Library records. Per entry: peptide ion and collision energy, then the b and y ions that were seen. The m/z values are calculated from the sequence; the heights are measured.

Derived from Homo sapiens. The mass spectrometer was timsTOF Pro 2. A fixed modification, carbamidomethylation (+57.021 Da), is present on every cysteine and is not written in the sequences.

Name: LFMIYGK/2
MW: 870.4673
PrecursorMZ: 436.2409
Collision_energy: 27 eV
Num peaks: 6
261.160 100 b2
367.198 67 y3
392.200 60 b3
480.282 41 y4
611.322 79 y5
758.391 56 y6

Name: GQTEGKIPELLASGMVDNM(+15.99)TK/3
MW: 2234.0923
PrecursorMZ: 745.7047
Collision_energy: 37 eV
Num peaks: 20
248.160 54 y2
287.135 66 b3
416.178 88 b4
499.718 82 y9^2
509.239 14 y4
527.282 60 b10^2
583.824 78 b11^2
601.294 42 b6
624.266 72 y5
714.378 67 b7
723.334 62 y6
756.890 53 b15^2
854.375 63 y7
910.468 65 y17^2
911.396 100 y8
998.428 40 y9
1053.557 33 b10
1069.465 21 y10
1166.642 14 b11
1182.549 26 y11

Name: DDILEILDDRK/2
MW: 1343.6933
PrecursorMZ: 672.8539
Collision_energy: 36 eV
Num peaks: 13
344.145 53 b3
418.241 65 y3
457.229 55 b4
533.268 45 y4
586.272 71 b5
646.352 50 y5
699.356 33 b6
759.436 100 y6
812.440 33 b7
888.479 54 y7
1001.563 70 y8
1114.647 42 y9
1198.595 57 b10